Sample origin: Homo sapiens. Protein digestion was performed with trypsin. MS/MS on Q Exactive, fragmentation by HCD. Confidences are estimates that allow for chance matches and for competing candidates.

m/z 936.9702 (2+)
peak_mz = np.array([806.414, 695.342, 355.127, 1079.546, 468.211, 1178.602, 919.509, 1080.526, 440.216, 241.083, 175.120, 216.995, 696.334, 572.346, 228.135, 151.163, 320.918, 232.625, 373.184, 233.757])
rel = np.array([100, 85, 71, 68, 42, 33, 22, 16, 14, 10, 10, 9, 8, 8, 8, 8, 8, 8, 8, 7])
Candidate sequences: {"(pyro)-QENLNLVC(cam)IPTSFQAR": "99%"}
Modified residues: cyclisation to pyroglutamate on the N-terminus and carbamidomethylation on C8 | Theoretical neutral mass: 1871.9200 Da | Error: +3.1 ppm | Share of listed intensity explained: 85% | Cleavages seen: 8 of 15 | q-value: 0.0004 | Protein: Ribose-5-phosphate isomerase (RPIA, P49247) | Taxon: Homo sapiens | Stretches of unproven order: Q1-E2, N5-L6, P10-A15
Fragment ions:
175.12 y1
228.14 internal-NL
241.08 b2
355.13 b3
440.22 a4
468.21 b4
695.34 b6
806.41 y7
919.51 y8
1079.55 y9
1178.60 y10